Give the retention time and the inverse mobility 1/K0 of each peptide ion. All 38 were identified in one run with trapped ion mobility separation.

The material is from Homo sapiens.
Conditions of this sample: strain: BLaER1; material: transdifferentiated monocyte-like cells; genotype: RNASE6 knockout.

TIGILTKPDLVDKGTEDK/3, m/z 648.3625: 46.0 min, 1/K0 0.915
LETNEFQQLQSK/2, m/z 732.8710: 41.9 min, 1/K0 0.990
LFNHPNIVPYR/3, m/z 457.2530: 45.8 min, 1/K0 0.836
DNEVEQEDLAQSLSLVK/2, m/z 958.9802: 75.8 min, 1/K0 1.179
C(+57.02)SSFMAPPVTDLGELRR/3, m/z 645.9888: 68.7 min, 1/K0 0.861
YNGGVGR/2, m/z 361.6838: 2.9 min, 1/K0 0.716
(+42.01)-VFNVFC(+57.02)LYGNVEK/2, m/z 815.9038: 92.5 min, 1/K0 1.063
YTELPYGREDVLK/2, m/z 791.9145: 45.5 min, 1/K0 1.041
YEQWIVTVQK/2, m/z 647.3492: 54.7 min, 1/K0 0.943
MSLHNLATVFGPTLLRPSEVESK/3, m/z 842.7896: 80.0 min, 1/K0 1.016
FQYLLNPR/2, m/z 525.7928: 49.0 min, 1/K0 0.892
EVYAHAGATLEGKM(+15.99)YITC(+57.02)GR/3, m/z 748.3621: 60.0 min, 1/K0 0.914
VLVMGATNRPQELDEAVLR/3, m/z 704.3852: 62.7 min, 1/K0 0.898
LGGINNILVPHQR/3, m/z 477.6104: 49.1 min, 1/K0 0.778
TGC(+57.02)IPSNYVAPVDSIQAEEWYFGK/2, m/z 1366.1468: 84.4 min, 1/K0 1.360
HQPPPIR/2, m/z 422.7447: 3.0 min, 1/K0 0.805
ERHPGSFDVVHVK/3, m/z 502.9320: 16.6 min, 1/K0 0.822
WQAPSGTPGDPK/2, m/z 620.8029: 26.4 min, 1/K0 0.916
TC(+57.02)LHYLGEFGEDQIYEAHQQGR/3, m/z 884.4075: 59.7 min, 1/K0 1.060
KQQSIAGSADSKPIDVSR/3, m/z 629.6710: 15.8 min, 1/K0 0.865
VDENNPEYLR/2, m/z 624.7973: 22.8 min, 1/K0 0.901
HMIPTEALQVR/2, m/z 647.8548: 39.9 min, 1/K0 0.973
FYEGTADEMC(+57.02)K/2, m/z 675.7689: 27.0 min, 1/K0 0.950
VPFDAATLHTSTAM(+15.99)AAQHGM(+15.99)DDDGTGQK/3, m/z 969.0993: 37.8 min, 1/K0 1.047
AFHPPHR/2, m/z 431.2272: 6.0 min, 1/K0 0.788
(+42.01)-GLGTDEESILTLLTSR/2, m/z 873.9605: 91.4 min, 1/K0 1.091
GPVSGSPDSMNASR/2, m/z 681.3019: 14.2 min, 1/K0 0.921
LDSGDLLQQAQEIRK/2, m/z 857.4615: 58.5 min, 1/K0 1.109
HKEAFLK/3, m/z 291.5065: 4.5 min, 1/K0 0.644
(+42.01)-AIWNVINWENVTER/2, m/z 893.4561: 87.8 min, 1/K0 1.093
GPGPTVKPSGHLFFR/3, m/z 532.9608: 40.1 min, 1/K0 0.847
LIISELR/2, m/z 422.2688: 46.8 min, 1/K0 0.815
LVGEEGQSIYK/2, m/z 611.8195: 28.0 min, 1/K0 0.917
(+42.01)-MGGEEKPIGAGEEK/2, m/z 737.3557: 24.2 min, 1/K0 1.010
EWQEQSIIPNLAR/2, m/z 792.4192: 72.0 min, 1/K0 1.029
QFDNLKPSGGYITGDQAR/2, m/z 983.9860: 42.6 min, 1/K0 1.150
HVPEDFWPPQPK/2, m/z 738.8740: 51.5 min, 1/K0 0.996
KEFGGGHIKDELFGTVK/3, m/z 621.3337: 44.2 min, 1/K0 0.860